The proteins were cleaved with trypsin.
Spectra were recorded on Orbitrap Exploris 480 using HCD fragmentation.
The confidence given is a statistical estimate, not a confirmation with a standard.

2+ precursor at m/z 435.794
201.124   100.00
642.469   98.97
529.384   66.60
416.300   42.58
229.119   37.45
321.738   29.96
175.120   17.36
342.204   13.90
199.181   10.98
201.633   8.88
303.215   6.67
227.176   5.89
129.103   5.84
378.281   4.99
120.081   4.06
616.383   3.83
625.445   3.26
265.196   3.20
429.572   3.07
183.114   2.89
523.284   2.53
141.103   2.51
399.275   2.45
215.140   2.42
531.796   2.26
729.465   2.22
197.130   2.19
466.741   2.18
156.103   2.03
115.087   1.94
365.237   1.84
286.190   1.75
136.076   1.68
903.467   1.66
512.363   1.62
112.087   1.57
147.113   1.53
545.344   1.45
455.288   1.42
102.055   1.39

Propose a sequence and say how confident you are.
#1 DILILKR [0.99]

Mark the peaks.
imm. R-NH3 112.09, y1 175.12, int(IL-CO) 199.18, a2 201.12, int(IL) 227.18, b2 229.12, y4^2 265.20, y2-NH3 286.19, y2 303.22, y5^2 321.74, b3 342.20, y6^2 378.28, y3-NH3 399.28, y3 416.30, b4 455.29, y4-NH3 512.36, y4 529.38, y5-NH3 625.45, y5 642.47

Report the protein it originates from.
Hypoxanthine phosphoribosyltransferase (SAMN02745219_02441, A0A1M6IW22, Desulfofundulus thermosubterraneus), residues 168 to 174.